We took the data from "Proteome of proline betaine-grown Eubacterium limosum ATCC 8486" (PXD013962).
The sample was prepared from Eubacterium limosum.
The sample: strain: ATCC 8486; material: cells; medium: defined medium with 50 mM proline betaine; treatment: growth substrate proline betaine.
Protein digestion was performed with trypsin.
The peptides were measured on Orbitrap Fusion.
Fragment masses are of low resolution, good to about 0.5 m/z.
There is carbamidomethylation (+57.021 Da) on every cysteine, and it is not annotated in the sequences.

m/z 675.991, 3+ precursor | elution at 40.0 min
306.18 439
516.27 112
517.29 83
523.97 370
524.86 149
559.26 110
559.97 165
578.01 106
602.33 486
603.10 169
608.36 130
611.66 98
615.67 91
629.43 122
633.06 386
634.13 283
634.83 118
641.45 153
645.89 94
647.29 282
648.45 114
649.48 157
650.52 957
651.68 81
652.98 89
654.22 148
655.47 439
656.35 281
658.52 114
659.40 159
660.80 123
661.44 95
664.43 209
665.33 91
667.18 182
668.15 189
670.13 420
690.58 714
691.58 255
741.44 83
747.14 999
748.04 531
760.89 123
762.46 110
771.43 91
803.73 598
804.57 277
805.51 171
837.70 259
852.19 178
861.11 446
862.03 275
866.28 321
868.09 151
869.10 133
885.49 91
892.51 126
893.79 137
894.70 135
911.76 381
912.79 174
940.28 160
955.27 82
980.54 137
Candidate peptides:
- FGSELLDFAPFLHMDMR [0.99]
Formula: C93H136N22O25S2 | Monoisotopic mass: 2024.9488 Da | Observed mass: 2024.951 Da
Annotated peaks: 306.18: y2+, 516.27: b5-H2O+, 523.97: y8++, 559.26: y9++, 633.06: y10++, 647.29: b6+, 648.45: b6+ M+1, 670.13: prec-H2O+++, 690.58: y11++, 747.14: y12++, 762.46: b7+, 803.73: y13++ or b14++, 861.11: b15++, 868.09: y14++, 911.76: y15++, 940.28: y16++, 980.54: b9+